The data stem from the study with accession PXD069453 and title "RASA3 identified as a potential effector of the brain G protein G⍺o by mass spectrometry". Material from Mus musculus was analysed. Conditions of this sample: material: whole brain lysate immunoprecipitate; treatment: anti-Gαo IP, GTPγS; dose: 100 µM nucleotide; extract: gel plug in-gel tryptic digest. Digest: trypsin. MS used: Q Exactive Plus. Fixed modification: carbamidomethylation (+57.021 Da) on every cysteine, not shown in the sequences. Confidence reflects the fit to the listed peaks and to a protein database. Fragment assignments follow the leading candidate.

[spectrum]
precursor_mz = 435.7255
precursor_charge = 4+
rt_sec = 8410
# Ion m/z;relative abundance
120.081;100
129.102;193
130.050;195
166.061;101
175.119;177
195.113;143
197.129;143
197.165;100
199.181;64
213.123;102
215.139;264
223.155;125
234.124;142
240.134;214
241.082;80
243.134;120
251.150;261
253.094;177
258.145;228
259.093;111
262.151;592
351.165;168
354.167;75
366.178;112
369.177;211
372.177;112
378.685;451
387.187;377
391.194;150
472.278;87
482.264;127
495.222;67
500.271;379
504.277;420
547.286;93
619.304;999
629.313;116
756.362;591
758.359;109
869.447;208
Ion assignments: 175.119 y1; 262.151 y2; 391.194 y3; 504.277 y4; 619.304 y5; 756.362 y6; 378.685 y6++; 869.447 y7; 258.145 b2; 387.187 b3; 500.271 b4; 629.313 b5; 758.359 b6; 547.286 y9-H2O++; 240.134 b2-H2O; 369.177 b3-H2O; 482.264 b4-H2O; 472.278 a4; 215.139 EL-CO internal; 223.155 LH-CO internal; 241.082 Q(+0.98)E-H2O internal; 243.134 EL internal; 251.150 LH internal; 253.094 HD internal; 259.093 Q(+0.98)E internal; 354.167 Q(+0.98)EL-H2O internal; 366.178 LHD internal; 372.177 Q(+0.98)EL internal; 495.222 HDLE internal
Likeliest peptide: KQ(+0.98)ELEEILHDLESR [0.98]
Calculated mass: 1738.8737 Da
Share of listed intensity explained: 83%
Bond coverage: 12 of 13
Protein match: Myosin-10 (Myh10, Q61879)
Organism: Mus musculus